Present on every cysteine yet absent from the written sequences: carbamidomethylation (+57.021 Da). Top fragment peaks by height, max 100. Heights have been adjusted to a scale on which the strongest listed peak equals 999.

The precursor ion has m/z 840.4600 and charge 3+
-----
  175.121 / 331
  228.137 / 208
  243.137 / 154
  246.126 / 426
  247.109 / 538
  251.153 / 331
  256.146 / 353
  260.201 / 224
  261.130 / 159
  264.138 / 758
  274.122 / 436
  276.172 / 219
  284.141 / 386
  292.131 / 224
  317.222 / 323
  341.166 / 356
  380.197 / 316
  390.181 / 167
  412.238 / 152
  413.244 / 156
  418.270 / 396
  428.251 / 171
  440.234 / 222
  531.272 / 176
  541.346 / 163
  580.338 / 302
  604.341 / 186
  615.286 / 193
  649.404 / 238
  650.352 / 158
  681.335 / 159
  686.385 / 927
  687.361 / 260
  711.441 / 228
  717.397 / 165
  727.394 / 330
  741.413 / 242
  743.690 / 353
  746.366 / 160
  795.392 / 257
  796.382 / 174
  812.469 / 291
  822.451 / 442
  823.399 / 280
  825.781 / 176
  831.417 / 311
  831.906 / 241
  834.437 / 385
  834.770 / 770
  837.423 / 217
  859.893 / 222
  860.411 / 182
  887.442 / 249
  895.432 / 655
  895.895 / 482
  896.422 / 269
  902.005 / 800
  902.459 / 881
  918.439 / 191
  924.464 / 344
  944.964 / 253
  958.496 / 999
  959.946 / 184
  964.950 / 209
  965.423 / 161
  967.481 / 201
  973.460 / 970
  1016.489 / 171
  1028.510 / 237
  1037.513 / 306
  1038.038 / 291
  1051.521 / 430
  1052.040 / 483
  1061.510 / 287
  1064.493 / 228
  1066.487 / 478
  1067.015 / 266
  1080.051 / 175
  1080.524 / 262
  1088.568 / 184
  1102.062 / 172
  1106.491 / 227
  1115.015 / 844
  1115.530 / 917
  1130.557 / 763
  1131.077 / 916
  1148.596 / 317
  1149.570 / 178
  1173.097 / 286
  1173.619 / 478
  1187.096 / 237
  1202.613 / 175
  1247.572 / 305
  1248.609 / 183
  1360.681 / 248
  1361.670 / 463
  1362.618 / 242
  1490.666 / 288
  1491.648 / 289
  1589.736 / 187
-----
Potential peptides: {"RGSFEVTLLRPDGSSAELWTGIK": 0.90}
Molecular formula: C112H179N31O35; Precursor mass error: +15.9 ppm; Share of listed intensity explained: 24%; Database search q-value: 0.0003; Source protein: Selenoprotein H (SELENOH, Q8IZQ5); Neutral mass: 2518.358 Da
Ion assignments:
260.20 y2
292.13 internal GSF
317.22 y3
380.20 b7-H2O²⁺
418.27 y4
580.34 b10²⁺
604.34 y5
686.39 b12²⁺
834.44 precursor-H2O³⁺
834.77 precursor-NH3³⁺
837.42 b16²⁺
958.50 b18²⁺
1051.52 b19²⁺
1102.06 b20²⁺
1130.56 b21²⁺
1148.60 y11
1173.10 y22-H2O²⁺
1173.62 y22-NH3²⁺
1187.10 b22²⁺
1360.68 y13

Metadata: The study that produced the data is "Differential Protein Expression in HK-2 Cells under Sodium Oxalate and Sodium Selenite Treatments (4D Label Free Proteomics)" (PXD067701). The sample was obtained from Homo sapiens. Experimental condition: strain: HK-2; material: cells; treatment: sodium oxalate. Proteins were digested with trypsin. The mass spectrometer used was Q Exactive, with HCD as the fragmentation method.